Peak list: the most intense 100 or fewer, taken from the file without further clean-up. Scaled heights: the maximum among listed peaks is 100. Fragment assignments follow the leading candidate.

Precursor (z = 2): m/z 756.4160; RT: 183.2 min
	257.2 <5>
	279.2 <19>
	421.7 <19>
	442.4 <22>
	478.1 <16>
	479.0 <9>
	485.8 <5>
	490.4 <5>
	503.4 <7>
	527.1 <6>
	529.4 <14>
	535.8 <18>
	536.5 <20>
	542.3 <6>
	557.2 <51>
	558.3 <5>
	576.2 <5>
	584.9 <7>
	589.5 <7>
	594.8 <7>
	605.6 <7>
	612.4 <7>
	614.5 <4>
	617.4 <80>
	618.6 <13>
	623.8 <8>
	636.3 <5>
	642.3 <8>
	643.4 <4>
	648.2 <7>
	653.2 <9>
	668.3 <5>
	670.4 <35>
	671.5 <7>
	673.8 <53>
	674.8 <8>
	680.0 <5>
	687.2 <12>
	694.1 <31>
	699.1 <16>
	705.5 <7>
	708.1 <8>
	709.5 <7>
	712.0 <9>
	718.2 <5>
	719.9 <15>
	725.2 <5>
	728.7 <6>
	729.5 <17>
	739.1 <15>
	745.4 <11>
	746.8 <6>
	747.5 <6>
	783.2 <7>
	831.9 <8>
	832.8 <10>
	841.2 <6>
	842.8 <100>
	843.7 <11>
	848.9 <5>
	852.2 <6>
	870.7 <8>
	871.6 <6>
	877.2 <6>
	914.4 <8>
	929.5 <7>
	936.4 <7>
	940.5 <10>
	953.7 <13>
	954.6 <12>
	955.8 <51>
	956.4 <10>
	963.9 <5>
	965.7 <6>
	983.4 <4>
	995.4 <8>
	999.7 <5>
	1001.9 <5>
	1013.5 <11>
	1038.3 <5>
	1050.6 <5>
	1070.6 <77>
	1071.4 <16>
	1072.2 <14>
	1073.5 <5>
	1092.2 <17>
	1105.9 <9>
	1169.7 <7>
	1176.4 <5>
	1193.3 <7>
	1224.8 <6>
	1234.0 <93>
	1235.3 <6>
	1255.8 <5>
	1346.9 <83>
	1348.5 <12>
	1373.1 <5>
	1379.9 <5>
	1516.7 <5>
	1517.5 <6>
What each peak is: 279.2 y2 | 442.4 y3 | 529.4 b3 | 557.2 y4 | 558.3 y4 isotope | 614.5 a4 | 670.4 y5 | 671.5 y5 isotope | 729.5 b5 | 747.5 prec-H2O++ | 842.8 b6 | 843.7 b6 isotope | 870.7 y7 | 871.6 y7 isotope | 955.8 b7 | 983.4 y8 | 1070.6 b8 | 1169.7 y10 | 1234.0 b9 | 1346.9 b10
Candidate: (+229.16)-IGELSILDYLM(+15.99)
How sure: confident
Theoretical neutral mass: 1510.8156 Da
Matched intensity: 44%
Bond coverage: 9 of 10
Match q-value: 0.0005
From protein: E3 ubiquitin-protein ligase HERC2 (PAPYR_6903, A0ABQ8UH86)
Protein positions: 1474-1484

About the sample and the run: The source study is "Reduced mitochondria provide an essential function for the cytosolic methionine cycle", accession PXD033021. This sample is of Paratrimastix pyriformis origin. Recorded for this sample: material: cells; tmt channels: differential centrifugation subcellular fractions (LOPIT). The sample was digested using trypsin. Fragmentation was carried out by CID, with Orbitrap Fusion as the instrument. MS2 resolution: low (0.5 m/z tolerance).